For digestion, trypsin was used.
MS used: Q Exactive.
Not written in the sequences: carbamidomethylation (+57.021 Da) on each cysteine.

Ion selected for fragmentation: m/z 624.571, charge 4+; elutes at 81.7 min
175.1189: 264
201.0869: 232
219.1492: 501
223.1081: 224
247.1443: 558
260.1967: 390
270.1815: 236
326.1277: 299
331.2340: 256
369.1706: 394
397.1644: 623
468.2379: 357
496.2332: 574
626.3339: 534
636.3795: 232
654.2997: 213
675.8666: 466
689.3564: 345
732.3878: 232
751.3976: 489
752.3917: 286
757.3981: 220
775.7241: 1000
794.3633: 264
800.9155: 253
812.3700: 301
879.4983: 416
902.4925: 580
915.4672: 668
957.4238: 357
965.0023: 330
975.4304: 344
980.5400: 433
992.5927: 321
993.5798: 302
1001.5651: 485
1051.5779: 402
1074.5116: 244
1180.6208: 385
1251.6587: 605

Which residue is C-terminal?
K, that is, lysine.

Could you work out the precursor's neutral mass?
2494.255 Da = 4 × (m/z − 1.00728).

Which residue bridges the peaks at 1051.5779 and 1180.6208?
Gap of 129.0429 observed, consistent with residue mass 129.0426 for glutamate (E).

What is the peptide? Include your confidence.
GIAGMHVSAASYVAEATKDYAAALK
Confidence in the match: high, 99%

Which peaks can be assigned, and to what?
{"y2": 260.1967, "y3": 331.2340, "y7": 751.3976, "y8": 879.4983, "y9": 980.5400, "y10": 1051.5779, "y11": 1180.6208, "y12": 1251.6587, "y12(2+)": 626.3339, "y13(2+)": 675.8666, "y14(2+)": 757.3981, "y15(2+)": 800.9155, "y18(2+)": 915.4672, "y19(2+)": 965.0023, "y20(3+)": 689.3564, "y23(3+)": 775.7241, "b22-17(2+)": 1074.5116, "AE internal": 201.0869, "GMH internal": 326.1277, "AGMH internal": 397.1644}

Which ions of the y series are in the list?
y2, y3, y7, y8, y9, y10, y11, y12, y13, y14, y15, y18, y19, y20 and y23.